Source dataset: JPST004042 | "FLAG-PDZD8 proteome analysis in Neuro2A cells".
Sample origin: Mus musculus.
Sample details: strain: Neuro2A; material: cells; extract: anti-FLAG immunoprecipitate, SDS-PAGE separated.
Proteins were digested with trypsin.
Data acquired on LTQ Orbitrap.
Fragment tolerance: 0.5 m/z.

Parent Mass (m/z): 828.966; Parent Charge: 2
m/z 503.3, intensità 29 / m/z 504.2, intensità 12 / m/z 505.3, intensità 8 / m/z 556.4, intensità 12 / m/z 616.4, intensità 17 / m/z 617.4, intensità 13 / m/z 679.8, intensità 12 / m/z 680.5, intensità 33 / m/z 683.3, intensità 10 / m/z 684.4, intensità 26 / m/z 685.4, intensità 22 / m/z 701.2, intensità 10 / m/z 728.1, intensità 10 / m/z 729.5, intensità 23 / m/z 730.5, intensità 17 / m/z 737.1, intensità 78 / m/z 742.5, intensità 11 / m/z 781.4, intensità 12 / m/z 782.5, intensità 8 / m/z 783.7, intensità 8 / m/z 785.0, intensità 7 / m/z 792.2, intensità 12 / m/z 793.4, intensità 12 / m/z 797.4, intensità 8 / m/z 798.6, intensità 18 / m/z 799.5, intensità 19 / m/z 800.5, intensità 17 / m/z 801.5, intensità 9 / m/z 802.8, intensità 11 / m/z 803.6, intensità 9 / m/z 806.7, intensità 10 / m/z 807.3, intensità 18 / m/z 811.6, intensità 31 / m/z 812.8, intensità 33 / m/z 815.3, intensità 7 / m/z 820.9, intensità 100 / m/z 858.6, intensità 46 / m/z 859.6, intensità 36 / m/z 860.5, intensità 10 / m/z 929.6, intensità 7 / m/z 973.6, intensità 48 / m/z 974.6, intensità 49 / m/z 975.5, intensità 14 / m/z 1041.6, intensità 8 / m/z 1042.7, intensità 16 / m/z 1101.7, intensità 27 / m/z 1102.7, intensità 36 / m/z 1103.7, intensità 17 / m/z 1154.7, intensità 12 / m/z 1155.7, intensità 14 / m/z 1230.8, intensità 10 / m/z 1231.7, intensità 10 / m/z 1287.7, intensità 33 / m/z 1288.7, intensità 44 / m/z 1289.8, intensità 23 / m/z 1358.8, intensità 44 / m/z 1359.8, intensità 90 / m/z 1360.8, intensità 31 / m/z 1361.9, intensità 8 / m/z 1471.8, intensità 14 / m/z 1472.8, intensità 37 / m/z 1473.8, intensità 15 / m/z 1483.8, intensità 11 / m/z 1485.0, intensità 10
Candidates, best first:
1. (cam)-KLAGEKDELLSQIR (confidence 70%)
2. K(cam)LAGEKDELLSQIR (confidence 20%)
Too few site-determining ions to place the modification firmly.
Protein: Leucine-rich repeat flightless-interacting protein 2 (Lrrfip2, Q91WK0) | Position in protein: 266-279 | Taxon: Mus musculus
Fragment annotation (first sequence):
y4: 503.3
y5: 616.4
y6: 729.5
y7: 858.6
y8: 973.6
y9: 1101.7
y10: 1230.8
y11: 1287.7
y12: 1358.8
y12++: 679.8
y13: 1471.8
b5: 556.4
b6: 684.4
b7: 799.5
b9: 1041.6
b10: 1154.7
b7-H2O: 781.4
p-NH3++: 820.9
y4 M+1: 504.2